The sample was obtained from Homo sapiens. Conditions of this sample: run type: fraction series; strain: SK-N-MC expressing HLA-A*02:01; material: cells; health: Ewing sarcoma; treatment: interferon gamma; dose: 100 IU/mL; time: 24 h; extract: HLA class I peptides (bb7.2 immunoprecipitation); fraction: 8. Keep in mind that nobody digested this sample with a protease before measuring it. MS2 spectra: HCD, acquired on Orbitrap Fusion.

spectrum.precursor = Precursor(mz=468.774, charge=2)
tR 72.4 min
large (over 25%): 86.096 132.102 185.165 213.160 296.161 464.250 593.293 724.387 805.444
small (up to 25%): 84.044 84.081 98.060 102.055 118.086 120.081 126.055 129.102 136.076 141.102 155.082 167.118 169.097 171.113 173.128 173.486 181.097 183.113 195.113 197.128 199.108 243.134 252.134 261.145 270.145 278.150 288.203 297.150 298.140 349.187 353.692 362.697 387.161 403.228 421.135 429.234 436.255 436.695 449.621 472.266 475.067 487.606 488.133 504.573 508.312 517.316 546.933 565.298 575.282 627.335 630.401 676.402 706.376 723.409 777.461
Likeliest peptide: LVPPTPAEI
Assignment confidence: firm, 98%
Alternative assignments: nothing close
Mods: none
Formula: C44H73N9O13
Calculated mass: 935.5328 Da
Matched intensity: 78%
Bond coverage: 5 of 8
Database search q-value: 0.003
Neutral mass: 935.533 Da
Stretches of unproven order: L1-V2, P4-T5, P6-A7
Assigned peaks:
132.10: y(1)
261.15: y(2)
429.23: y(4)
627.34: y(6)
724.39: y(7)
213.16: b(2)
508.31: b(5)
676.40: b(7)
805.44: b(8)
243.13: y(2)-H2O
706.38: y(7)-H2O
185.17: a(2)
141.10: int PA-CO
167.12: int PP-CO
169.10: int PA
171.11: int PT-CO
181.10: int PT-H2O
195.11: int PP
197.13: int VP
199.11: int PT
252.13: int TPA-H2O
270.15: int TPA
278.15: int PPT-H2O
296.16: int PPT
298.14: int PAE
464.25: int PPTPA
593.29: int PPTPAE
84.04: imm E-H2O
86.10: imm L/I
102.06: imm E